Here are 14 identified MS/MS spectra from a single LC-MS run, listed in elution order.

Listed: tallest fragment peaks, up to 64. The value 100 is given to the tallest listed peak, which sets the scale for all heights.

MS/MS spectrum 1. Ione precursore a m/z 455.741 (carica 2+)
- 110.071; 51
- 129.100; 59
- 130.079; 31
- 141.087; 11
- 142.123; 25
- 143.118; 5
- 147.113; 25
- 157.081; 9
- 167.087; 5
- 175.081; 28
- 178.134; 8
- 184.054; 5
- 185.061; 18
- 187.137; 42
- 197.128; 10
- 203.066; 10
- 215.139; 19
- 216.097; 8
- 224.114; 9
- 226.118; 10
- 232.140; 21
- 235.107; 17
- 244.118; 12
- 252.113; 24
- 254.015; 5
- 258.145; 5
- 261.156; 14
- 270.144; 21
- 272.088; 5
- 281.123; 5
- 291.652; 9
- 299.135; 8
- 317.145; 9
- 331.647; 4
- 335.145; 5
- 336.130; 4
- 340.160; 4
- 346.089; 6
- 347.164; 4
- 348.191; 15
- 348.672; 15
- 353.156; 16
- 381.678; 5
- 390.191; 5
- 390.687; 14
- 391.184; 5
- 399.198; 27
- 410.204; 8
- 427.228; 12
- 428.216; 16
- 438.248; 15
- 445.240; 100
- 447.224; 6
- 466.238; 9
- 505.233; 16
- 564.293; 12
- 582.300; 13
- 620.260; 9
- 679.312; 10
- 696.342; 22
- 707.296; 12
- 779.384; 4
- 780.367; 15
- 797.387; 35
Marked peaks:
| m/z | ion |
|---|---|
| 147.113 | y1 |
| 261.156 | y2 |
| 348.191 | y3 |
| 445.240 | y4 |
| 582.300 | y5 |
| 291.652 | y5²⁺ |
| 696.342 | y6 |
| 348.672 | y6²⁺ |
| 797.387 | y7 |
| 399.198 | y7²⁺ |
| 215.139 | b2 |
| 466.238 | b4 |
| 427.228 | y4-H2O |
| 428.216 | y4-NH3 |
| 564.293 | y5-H2O |
| 679.312 | y6-NH3 |
| 340.160 | y6-NH3²⁺ |
| 779.384 | y7-H2O |
| 780.367 | y7-NH3 |
| 390.191 | y7-H2O²⁺ |
| 390.687 | y7-NH3²⁺ |
| 197.128 | b2-H2O |
| 438.248 | a4 |
| 447.224 | p-NH3²⁺ |
| 216.097 | int. TN |
| 281.123 | int. PSN-H2O |
| 299.135 | int. PSN |
| 335.145 | int. TNH-H2O |
| 353.156 | int. TNH |
| 110.071 | Imm-H |
Leading candidate: ITNHPSNK 0.99
Chemical formula: C38H63N13O13
Backbone bonds with an ion: 7 of 7
Organism: Homo sapiens
Order not shown by the fragments: none

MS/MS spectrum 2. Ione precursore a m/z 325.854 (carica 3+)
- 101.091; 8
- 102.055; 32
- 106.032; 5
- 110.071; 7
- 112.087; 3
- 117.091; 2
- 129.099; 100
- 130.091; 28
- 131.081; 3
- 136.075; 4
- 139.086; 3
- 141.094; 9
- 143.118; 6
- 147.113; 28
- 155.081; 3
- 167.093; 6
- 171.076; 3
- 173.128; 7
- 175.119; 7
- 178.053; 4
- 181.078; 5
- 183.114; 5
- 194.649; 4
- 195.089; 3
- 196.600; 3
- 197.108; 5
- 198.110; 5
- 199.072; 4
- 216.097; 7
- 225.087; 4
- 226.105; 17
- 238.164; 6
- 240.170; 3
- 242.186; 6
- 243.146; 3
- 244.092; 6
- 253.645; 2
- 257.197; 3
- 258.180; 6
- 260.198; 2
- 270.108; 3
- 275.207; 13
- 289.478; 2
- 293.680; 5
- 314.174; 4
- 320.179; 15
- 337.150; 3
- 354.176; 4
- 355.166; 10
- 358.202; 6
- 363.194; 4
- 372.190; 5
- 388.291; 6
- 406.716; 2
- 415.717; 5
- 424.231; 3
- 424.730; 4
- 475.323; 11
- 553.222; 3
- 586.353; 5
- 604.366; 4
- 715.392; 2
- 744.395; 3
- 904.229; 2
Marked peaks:
| m/z | ion |
|---|---|
| 147.113 | y1 |
| 275.207 | y2 |
| 388.291 | y3 |
| 194.649 | y3²⁺ |
| 475.323 | y4 |
| 238.164 | y4²⁺ |
| 604.366 | y5 |
| 424.231 | y7²⁺ |
| 243.146 | b2 |
| 372.190 | b3 |
| 257.197 | y2-H2O |
| 258.180 | y2-NH3 |
| 586.353 | y5-H2O |
| 293.680 | y5-H2O²⁺ |
| 715.392 | y6-H2O |
| 358.202 | y6-H2O²⁺ |
| 415.717 | y7-NH3²⁺ |
| 354.176 | b3-H2O |
| 406.716 | b7-NH3²⁺ |
| 320.179 | p-NH3³⁺ |
| 102.055 | Imm-E |
Leading candidate: KNEESLKK 0.99
Chemical formula: C41H74N12O15
Backbone bonds with an ion: 7 of 7
Organism: Homo sapiens
Order not shown by the fragments: none

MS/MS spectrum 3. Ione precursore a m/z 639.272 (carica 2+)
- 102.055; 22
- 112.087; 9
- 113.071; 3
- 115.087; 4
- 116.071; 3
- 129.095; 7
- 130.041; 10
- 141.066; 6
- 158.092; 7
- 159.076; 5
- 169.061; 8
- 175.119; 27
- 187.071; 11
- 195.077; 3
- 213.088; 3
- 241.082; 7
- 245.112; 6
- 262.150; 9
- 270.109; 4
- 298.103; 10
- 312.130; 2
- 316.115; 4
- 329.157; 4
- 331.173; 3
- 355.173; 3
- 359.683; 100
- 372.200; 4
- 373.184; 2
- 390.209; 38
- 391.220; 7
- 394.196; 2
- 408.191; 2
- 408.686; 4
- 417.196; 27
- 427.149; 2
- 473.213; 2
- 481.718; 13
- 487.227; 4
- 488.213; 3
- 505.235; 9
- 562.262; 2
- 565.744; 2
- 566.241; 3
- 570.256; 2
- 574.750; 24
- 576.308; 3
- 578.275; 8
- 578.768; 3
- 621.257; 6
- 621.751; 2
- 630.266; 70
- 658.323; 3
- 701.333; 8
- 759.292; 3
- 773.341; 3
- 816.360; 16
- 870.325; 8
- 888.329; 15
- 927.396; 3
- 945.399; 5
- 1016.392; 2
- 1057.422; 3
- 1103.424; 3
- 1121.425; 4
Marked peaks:
| m/z | ion |
|---|---|
| 175.119 | y1 |
| 262.150 | y2 |
| 390.209 | y3 |
| 505.235 | y4 |
| 331.173 | y5²⁺ |
| 359.683 | y6²⁺ |
| 417.196 | y7²⁺ |
| 481.718 | y8²⁺ |
| 574.750 | y10²⁺ |
| 187.071 | b2 |
| 316.115 | b3 |
| 888.329 | b8 |
| 1016.392 | b9 |
| 1103.424 | b10 |
| 158.092 | y1-NH3 |
| 372.200 | y3-H2O |
| 373.184 | y3-NH3 |
| 487.227 | y4-H2O |
| 488.213 | y4-NH3 |
| 701.333 | y6-NH3 |
| 816.360 | y7-NH3 |
| 408.191 | y7-H2O²⁺ |
| 408.686 | y7-NH3²⁺ |
| 945.399 | y8-NH3 |
| 565.744 | y10-H2O²⁺ |
| 566.241 | y10-NH3²⁺ |
| 169.061 | b2-H2O |
| 298.103 | b3-H2O |
| 427.149 | b4-H2O |
| 870.325 | b8-H2O |
| 102.055 | a1 |
| 159.076 | a2 |
| 630.266 | p-H2O²⁺ |
| 329.157 | int. DGR |
| 112.087 | Imm-R-NH3 |
Leading candidate: EGEEDGRDQSR 0.99
Chemical formula: C47H76N18O24
Backbone bonds with an ion: 10 of 10
Organism: Homo sapiens
Order not shown by the fragments: none

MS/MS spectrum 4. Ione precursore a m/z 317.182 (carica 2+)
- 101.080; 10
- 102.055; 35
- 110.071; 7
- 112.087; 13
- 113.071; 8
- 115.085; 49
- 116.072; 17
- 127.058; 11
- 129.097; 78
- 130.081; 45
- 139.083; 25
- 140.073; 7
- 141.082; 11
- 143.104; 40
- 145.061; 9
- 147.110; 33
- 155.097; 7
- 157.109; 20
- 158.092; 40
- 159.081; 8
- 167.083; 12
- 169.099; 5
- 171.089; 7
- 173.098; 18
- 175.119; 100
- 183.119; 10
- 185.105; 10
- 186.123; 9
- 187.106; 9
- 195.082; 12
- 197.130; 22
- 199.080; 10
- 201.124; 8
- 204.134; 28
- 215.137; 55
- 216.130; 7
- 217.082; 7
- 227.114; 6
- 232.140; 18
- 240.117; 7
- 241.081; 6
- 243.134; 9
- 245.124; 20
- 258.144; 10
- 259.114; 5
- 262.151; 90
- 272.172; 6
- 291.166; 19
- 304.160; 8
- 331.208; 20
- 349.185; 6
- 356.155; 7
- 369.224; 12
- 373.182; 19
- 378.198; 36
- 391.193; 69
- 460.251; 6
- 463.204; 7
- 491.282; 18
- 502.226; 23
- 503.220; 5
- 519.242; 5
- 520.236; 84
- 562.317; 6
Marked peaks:
| m/z | ion |
|---|---|
| 147.110 | y1 |
| 204.134 | y2 |
| 291.166 | y3 |
| 378.198 | y4 |
| 491.282 | y5 |
| 562.317 | y6 |
| 186.123 | y2-H2O |
| 187.106 | y2-NH3 |
| 115.085 | a2 |
Leading candidate: AAISSGK 0.90
Chemical formula: C26H48N8O10
Backbone bonds with an ion: 6 of 6
Organism: Homo sapiens
Order not shown by the fragments: none

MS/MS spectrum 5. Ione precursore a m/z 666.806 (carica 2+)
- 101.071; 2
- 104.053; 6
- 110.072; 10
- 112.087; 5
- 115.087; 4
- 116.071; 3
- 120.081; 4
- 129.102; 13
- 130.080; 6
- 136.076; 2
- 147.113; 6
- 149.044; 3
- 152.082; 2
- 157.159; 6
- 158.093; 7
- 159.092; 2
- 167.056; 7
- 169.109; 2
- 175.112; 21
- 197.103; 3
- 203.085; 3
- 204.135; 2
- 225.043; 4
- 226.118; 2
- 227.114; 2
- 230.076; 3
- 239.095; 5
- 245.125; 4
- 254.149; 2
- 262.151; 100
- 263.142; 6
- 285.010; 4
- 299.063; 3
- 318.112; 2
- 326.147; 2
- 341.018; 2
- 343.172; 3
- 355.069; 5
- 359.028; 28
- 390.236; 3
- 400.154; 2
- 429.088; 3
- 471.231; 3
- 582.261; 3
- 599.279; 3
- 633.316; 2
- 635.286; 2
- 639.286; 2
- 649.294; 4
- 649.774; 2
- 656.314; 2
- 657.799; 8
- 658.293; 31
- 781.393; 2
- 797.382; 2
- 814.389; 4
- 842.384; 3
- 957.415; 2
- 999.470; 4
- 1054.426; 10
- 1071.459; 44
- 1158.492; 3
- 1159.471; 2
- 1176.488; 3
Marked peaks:
| m/z | ion |
|---|---|
| 262.151 | y2 |
| 343.172 | b3 |
| 471.231 | b4 |
| 656.314 | b6 |
| 842.384 | b7 |
| 1071.459 | b9 |
| 1158.492 | b10 |
| 158.093 | y1-NH3 |
| 245.125 | y2-NH3 |
| 1159.471 | y10-NH3 |
| 197.103 | b2-NH3 |
| 326.147 | b3-NH3 |
| 582.261 | b5-NH3 |
| 639.286 | b6-NH3 |
| 1054.426 | b9-NH3 |
| 657.799 | p-H2O²⁺ |
| 658.293 | p-NH3²⁺ |
| 230.076 | int. ND |
| 101.071 | Imm-Q |
| 112.087 | Imm-R-NH3 |
| 159.092 | Imm-W |
Leading candidate: RGEQQGWNDSR 0.99
Chemical formula: C53H81N21O20
Backbone bonds with an ion: 6 of 10
Organism: Homo sapiens
Order not shown by the fragments: R1-E3, Q5-G6, N8-D9

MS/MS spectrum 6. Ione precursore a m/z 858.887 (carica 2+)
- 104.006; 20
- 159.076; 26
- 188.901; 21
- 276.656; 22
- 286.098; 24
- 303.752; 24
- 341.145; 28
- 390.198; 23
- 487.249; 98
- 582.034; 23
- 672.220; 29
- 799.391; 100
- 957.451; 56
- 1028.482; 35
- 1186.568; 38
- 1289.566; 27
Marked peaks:
| m/z | ion |
|---|---|
| 390.198 | y4 |
| 487.249 | y5 |
| 799.391 | y9 |
| 957.451 | y11 |
| 1028.482 | y12 |
| 1186.568 | y14 |
| 159.076 | int. SA |
| 341.145 | int. PAGD |
Leading candidate: AEGDSAGTAGTPGGTPAGDK 0.90
Chemical formula: C68H109N21O31
Backbone bonds with an ion: 6 of 19
Organism: Homo sapiens
Order not shown by the fragments: A1-A6, G7-T8, G10-T11, P12-T15, A17-K20

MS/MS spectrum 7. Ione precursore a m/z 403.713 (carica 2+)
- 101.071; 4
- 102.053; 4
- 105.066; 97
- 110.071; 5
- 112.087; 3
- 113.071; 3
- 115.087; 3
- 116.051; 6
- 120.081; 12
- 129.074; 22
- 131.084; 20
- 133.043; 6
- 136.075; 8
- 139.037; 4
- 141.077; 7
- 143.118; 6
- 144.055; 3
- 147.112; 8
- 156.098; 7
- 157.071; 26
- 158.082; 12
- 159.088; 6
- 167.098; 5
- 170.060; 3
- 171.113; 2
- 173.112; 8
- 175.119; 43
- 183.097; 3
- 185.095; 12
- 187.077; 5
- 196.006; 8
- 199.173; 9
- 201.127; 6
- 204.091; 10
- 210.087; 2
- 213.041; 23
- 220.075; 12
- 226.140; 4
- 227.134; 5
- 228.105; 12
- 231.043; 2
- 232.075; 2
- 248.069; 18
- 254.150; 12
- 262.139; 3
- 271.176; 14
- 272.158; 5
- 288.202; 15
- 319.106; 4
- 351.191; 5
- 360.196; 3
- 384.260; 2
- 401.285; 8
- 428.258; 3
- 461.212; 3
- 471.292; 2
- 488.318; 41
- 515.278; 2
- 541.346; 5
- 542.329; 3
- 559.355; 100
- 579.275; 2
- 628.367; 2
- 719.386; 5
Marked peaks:
| m/z | ion |
|---|---|
| 175.119 | y1 |
| 288.202 | y2 |
| 401.285 | y3 |
| 488.318 | y4 |
| 559.355 | y5 |
| 719.386 | y6 |
| 360.196 | y6²⁺ |
| 248.069 | b2 |
| 319.106 | b3 |
| 271.176 | y2-NH3 |
| 384.260 | y3-NH3 |
| 471.292 | y4-NH3 |
| 541.346 | y5-H2O |
| 542.329 | y5-NH3 |
| 351.191 | y6-H2O²⁺ |
| 220.075 | a2 |
| 254.150 | int. ASL-H2O |
| 272.158 | int. ASL |
| 112.087 | Imm-R-NH3 |
| 133.043 | Imm-C(cam) |
Leading candidate: SC(cam)ASLLR 0.99
Chemical formula: C32H59N11O11S
Backbone bonds with an ion: 6 of 6
Organism: Homo sapiens
Order not shown by the fragments: none

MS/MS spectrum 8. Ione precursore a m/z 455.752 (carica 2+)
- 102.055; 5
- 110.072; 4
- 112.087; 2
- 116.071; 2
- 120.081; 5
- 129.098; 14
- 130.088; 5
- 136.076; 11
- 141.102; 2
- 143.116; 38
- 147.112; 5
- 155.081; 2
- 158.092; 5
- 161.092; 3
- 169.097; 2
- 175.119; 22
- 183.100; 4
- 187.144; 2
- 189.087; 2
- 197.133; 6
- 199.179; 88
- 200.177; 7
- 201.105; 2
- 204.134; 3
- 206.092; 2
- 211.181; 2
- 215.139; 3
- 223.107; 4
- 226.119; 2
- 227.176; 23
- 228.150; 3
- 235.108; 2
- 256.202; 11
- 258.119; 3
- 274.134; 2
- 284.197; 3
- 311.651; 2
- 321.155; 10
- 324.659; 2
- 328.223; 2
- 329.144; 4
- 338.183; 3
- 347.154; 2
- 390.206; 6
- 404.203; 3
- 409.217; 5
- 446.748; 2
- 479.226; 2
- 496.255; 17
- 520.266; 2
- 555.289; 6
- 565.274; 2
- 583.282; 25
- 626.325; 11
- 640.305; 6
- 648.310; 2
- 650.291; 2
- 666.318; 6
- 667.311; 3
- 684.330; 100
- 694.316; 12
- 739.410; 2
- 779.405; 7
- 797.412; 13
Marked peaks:
| m/z | ion |
|---|---|
| 175.119 | y1 |
| 338.183 | y2 |
| 409.217 | y3 |
| 496.255 | y4 |
| 583.282 | y5 |
| 684.330 | y6 |
| 797.412 | y7 |
| 227.176 | b2 |
| 328.223 | b3 |
| 158.092 | y1-NH3 |
| 321.155 | y2-NH3 |
| 479.226 | y4-NH3 |
| 565.274 | y5-H2O |
| 666.318 | y6-H2O |
| 667.311 | y6-NH3 |
| 779.405 | y7-H2O |
| 390.206 | y7-H2O²⁺ |
| 199.179 | a2 |
| 446.748 | p-H2O²⁺ |
| 161.092 | int. TS-CO |
| 187.144 | int. LT-CO |
| 189.087 | int. TS |
| 215.139 | int. LT |
| 235.108 | int. AY |
| 347.154 | int. TSSA |
| 112.087 | Imm-R-NH3 |
| 136.076 | Imm-Y |
Leading candidate: LLTSSAYR 0.99
Chemical formula: C40H67N11O13
Backbone bonds with an ion: 7 of 7
Organism: Homo sapiens
Order not shown by the fragments: none

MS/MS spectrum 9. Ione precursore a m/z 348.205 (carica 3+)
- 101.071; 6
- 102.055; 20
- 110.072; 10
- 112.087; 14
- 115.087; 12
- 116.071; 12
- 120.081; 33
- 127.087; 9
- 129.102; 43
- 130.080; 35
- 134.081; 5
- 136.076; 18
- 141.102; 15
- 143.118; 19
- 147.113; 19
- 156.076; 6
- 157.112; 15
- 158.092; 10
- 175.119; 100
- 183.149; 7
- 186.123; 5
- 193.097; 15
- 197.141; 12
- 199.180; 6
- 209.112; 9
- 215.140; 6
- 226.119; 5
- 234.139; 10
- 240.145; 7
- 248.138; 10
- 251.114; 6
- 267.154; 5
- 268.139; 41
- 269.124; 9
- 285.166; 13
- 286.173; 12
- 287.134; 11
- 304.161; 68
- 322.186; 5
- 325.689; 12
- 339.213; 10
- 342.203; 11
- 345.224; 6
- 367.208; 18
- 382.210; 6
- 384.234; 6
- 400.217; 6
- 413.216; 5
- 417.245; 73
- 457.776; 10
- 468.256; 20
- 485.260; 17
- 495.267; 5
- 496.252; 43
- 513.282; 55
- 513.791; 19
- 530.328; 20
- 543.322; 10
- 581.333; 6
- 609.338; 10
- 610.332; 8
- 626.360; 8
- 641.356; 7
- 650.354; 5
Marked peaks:
| m/z | ion |
|---|---|
| 175.119 | y1 |
| 304.161 | y2 |
| 417.245 | y3 |
| 530.328 | y4 |
| 457.776 | y7²⁺ |
| 285.166 | b2 |
| 384.234 | b3 |
| 513.282 | b4 |
| 626.360 | b5 |
| 158.092 | y1-NH3 |
| 287.134 | y2-NH3 |
| 400.217 | y3-NH3 |
| 641.356 | y5-H2O |
| 267.154 | b2-H2O |
| 268.139 | b2-NH3 |
| 134.081 | b2-H2O²⁺ |
| 367.208 | b3-NH3 |
| 495.267 | b4-H2O |
| 496.252 | b4-NH3 |
| 248.138 | b4-H2O²⁺ |
| 609.338 | b5-NH3 |
| 101.071 | a1 |
| 342.203 | p-H2O³⁺ |
| 485.260 | int. ELLE |
| 102.055 | Imm-E |
| 112.087 | Imm-R-NH3 |
Leading candidate: QRVELLER 0.99
Chemical formula: C44H79N15O14
Backbone bonds with an ion: 7 of 7
Organism: Homo sapiens
Order not shown by the fragments: none

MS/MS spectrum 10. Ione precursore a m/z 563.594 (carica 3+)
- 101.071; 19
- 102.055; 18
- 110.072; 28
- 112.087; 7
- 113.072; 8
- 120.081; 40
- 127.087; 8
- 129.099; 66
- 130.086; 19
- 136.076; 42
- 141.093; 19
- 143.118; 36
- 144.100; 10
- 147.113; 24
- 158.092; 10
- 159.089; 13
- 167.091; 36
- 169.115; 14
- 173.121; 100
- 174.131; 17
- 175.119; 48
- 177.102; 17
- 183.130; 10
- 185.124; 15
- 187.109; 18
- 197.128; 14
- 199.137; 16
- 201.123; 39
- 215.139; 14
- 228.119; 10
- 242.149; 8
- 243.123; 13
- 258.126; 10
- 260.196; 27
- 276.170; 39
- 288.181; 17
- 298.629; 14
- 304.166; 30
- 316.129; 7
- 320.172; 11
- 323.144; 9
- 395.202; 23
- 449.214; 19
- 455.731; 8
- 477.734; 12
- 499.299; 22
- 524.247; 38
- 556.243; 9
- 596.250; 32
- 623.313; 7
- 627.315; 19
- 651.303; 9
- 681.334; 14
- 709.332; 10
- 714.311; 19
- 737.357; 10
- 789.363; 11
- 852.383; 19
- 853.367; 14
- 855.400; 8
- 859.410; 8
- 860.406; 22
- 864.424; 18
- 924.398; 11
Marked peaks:
| m/z | ion |
|---|---|
| 175.119 | y1 |
| 395.202 | y3 |
| 524.247 | y4 |
| 623.313 | y5 |
| 737.357 | y6 |
| 852.383 | y7 |
| 320.172 | b2 |
| 449.214 | b3 |
| 596.250 | b4 |
| 298.629 | b4²⁺ |
| 709.332 | b5 |
| 158.092 | y1-NH3 |
| 681.334 | a5 |
| 101.071 | Imm-Q |
| 102.055 | Imm-E |
| 112.087 | Imm-R-NH3 |
| 136.076 | Imm-Y |
Leading candidate: RYEM(ox)LQDNVEGYR 0.99
Chemical formula: C71H109N21O25S
Backbone bonds with an ion: 10 of 12
Organism: Homo sapiens
Order not shown by the fragments: R1-Y2, G11-Y12

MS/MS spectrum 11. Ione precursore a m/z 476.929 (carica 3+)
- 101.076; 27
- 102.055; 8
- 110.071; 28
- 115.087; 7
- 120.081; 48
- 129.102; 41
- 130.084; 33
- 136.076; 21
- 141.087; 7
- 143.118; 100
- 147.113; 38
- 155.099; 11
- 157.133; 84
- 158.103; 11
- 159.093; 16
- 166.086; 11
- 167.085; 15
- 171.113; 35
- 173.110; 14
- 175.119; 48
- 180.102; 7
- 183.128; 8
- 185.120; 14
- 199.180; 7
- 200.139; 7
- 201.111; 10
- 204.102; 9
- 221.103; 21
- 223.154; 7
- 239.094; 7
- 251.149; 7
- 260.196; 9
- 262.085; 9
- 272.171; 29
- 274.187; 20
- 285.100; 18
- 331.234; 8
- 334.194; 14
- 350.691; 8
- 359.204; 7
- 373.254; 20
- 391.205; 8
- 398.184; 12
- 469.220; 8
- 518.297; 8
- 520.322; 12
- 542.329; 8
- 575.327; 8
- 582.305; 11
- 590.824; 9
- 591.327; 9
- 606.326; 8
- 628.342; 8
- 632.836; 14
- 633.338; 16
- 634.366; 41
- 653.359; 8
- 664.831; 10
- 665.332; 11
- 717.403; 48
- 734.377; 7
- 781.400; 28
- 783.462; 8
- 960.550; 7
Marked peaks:
| m/z | ion |
|---|---|
| 147.113 | y1 |
| 260.196 | y2 |
| 331.234 | y3 |
| 606.326 | y5 |
| 734.377 | y6 |
| 960.550 | y8 |
| 469.220 | b4 |
| 582.305 | b5 |
| 129.102 | y1-H2O |
| 130.084 | y1-NH3 |
| 542.329 | y5-CH4SO |
| 632.836 | b11-H2O²⁺ |
| 157.133 | a2 |
| 398.184 | int. IM(ox)H |
| 110.071 | Imm-H |
| 633.338 | b11-H2O²⁺+i |
Leading candidate: AIM(ox)HLLQM(ox)QALK 0.99
Chemical formula: C62H109N17O17S2
Backbone bonds with an ion: 7 of 11
Organism: Homo sapiens
Order not shown by the fragments: A1-H4, M8-Q9

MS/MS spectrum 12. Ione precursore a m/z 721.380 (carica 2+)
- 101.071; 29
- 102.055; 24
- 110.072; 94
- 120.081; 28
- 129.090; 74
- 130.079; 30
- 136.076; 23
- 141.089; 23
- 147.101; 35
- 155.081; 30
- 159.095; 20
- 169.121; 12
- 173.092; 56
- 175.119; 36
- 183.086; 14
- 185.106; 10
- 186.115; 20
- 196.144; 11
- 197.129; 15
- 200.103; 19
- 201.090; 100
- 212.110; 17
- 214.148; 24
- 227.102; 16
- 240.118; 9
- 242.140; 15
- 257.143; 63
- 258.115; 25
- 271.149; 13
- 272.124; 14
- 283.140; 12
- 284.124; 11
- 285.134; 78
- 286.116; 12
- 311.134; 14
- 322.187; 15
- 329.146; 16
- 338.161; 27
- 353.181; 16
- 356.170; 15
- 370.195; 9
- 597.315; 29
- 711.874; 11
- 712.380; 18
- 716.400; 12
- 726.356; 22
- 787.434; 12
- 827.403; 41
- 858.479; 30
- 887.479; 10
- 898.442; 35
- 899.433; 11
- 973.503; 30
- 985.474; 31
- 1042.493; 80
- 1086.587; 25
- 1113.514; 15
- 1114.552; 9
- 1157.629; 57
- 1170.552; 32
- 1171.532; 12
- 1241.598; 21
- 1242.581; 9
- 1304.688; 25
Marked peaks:
| m/z | ion |
|---|---|
| 175.119 | y1 |
| 716.400 | y7 |
| 787.434 | y8 |
| 858.479 | y9 |
| 973.503 | y10 |
| 1086.587 | y11 |
| 1157.629 | y12 |
| 1304.688 | y13 |
| 285.134 | b2 |
| 356.170 | b3 |
| 726.356 | b7 |
| 898.442 | b9 |
| 338.161 | b3-H2O |
| 257.143 | a2 |
| 712.380 | p-H2O²⁺ |
| 329.146 | int. DAAA |
| 101.071 | Imm-Q |
| 110.072 | Imm-H |
| 120.081 | Imm-F |
Leading candidate: HFALDAAATVAAQR 0.99
Chemical formula: C63H100N20O19
Backbone bonds with an ion: 9 of 13
Organism: Homo sapiens
Order not shown by the fragments: A8-T9, V10-Q13

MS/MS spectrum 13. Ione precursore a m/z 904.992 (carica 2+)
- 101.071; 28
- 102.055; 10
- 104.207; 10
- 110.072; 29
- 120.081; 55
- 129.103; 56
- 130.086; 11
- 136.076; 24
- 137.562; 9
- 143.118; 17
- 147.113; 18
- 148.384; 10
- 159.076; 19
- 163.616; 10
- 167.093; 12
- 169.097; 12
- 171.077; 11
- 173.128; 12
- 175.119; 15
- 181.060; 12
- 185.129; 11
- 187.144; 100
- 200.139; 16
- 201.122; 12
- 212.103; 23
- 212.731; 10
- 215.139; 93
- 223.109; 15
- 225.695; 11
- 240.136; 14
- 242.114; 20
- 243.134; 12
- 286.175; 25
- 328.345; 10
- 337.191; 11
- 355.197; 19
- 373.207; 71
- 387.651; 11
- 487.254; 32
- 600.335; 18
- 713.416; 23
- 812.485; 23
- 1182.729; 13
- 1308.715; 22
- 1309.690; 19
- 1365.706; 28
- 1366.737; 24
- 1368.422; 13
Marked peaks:
| m/z | ion |
|---|---|
| 147.113 | y1 |
| 487.254 | y4 |
| 600.335 | y5 |
| 713.416 | y6 |
| 812.485 | y7 |
| 1308.715 | y12 |
| 215.139 | b2 |
| 286.175 | b3 |
| 373.207 | b4 |
| 129.103 | y1-H2O |
| 130.086 | y1-NH3 |
| 355.197 | b4-H2O |
| 187.144 | a2 |
| 159.076 | int. AS |
| 185.129 | int. LA |
| 212.103 | int. NP |
| 102.055 | Imm-E |
Leading candidate: TLASAGGPDNLVLLNPEK 0.99
Chemical formula: C79H133N21O27
Backbone bonds with an ion: 9 of 17
Organism: Homo sapiens
Order not shown by the fragments: T1-L2, A5-G6, G7-L11, N15-E17

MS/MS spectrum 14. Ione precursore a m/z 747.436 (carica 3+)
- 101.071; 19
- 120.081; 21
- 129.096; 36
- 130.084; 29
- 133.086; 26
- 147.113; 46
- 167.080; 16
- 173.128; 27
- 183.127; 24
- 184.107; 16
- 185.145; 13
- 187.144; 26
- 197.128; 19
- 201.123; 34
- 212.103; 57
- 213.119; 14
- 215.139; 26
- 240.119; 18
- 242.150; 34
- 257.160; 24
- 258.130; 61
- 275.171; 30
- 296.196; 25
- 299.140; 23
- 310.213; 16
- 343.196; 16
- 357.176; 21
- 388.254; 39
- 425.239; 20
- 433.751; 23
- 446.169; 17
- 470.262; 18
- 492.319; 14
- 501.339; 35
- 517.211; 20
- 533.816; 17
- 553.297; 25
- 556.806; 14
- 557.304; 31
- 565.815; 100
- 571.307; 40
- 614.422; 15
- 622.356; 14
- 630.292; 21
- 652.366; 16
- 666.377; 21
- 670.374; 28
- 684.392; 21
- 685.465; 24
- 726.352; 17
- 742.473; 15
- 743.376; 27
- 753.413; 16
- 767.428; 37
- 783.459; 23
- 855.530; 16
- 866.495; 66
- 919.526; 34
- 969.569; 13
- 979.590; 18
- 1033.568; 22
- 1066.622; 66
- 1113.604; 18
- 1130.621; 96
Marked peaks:
| m/z | ion |
|---|---|
| 147.113 | y1 |
| 275.171 | y2 |
| 388.254 | y3 |
| 501.339 | y4 |
| 614.422 | y5 |
| 685.465 | y6 |
| 919.526 | y8 |
| 1033.568 | y9 |
| 1130.621 | y10 |
| 565.815 | y10²⁺ |
| 622.356 | y11²⁺ |
| 201.123 | b2 |
| 571.307 | b5 |
| 670.374 | b6 |
| 783.459 | b7 |
| 130.084 | y1-NH3 |
| 257.160 | y2-H2O |
| 855.530 | y8-CH4SO |
| 969.569 | y9-CH4SO |
| 1066.622 | y10-CH4SO |
| 1113.604 | y10-NH3 |
| 533.816 | y10-CH4SO²⁺ |
| 556.806 | y10-H2O²⁺ |
| 557.304 | y10-NH3²⁺ |
| 296.196 | b3-H2O |
| 425.239 | b4-NH3 |
| 553.297 | b5-H2O |
| 652.366 | b6-H2O |
| 866.495 | b8-H2O |
| 173.128 | a2 |
| 184.107 | int. PN-CO |
| 187.144 | int. TL-CO |
| 197.128 | int. TL-H2O |
| 212.103 | int. PN |
| 215.139 | int. TL |
| 242.150 | int. LQ |
| 343.196 | int. TLQ |
| 357.176 | int. QEV |
| 446.169 | int. PNSM(ox) |
| 470.262 | int. LQEV |
| 630.292 | int. PNSM(ox)AL |
| 101.071 | Imm-Q |
Leading candidate: VTLQEVLTLLPNSM(ox)ALLLQK 0.99
Chemical formula: C101H178N24O30S
Backbone bonds with an ion: 14 of 19
Organism: Homo sapiens
Order not shown by the fragments: V1-T2, L3-E5, T8-L9, S13-M14

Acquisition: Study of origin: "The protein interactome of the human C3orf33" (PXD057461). The biological material was derived from Homo sapiens. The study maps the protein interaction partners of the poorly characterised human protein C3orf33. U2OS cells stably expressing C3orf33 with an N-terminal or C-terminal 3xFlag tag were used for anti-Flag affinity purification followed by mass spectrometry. Sample details: strain: U2OS; material: cells; genotype: stable expression of 3xFlag-tagged C3orf33; treatment: anti-Flag affinity purification; medium: DMEM high glucose with 10% FBS; extract: anti-Flag bead eluate (3xFlag peptide competition). The proteins were cleaved with trypsin. Instrument = Q Exactive.